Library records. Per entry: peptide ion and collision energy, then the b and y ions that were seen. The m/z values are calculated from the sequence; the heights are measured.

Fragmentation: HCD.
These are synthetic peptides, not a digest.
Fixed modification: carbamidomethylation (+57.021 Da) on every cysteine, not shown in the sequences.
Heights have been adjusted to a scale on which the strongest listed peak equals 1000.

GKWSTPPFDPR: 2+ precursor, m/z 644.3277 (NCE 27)
175.119/20 y1
186.124/90 b2
272.172/1000 y2
372.203/60 b3
459.235/30 b4
560.283/120 b5
631.320/20 y5
728.373/300 y6
829.420/50 y7
916.452/100 y8
1016.484/340 b9
1102.532/80 y9

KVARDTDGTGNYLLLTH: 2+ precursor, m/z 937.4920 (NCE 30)
156.077/1000 y1
257.124/870 y2
370.208/380 y3
455.309/30 b4
483.293/200 y4
558.276/110 b11^2
570.336/50 b5
596.377/70 y5
639.807/390 b12^2
671.383/30 b6
696.349/560 b13^2
752.891/550 b14^2
759.440/30 y6
786.410/450 b7
809.433/270 b15^2
823.910/30 y15^2
843.432/20 b8
859.957/240 b16^2
873.444/30 y16^2
930.504/20 y8
944.480/30 b9
1001.501/10 b10
1088.573/120 y10
1115.544/60 b11
1278.607/60 b12
1391.691/80 b13
1504.775/50 b14

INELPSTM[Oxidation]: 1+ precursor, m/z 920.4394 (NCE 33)
166.053/60 y1
228.134/130 b2
267.101/260 y2
354.133/70 y3
357.177/410 b3
451.186/1000 y4
470.261/50 b4
564.270/60 y5

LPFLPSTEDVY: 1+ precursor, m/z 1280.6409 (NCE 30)
211.144/250 b2
358.213/1000 b3
471.297/390 b4
568.349/50 b5
810.352/840 y7
923.436/150 y8
1000.499/200 b9
1099.567/60 b10
1167.557/70 y10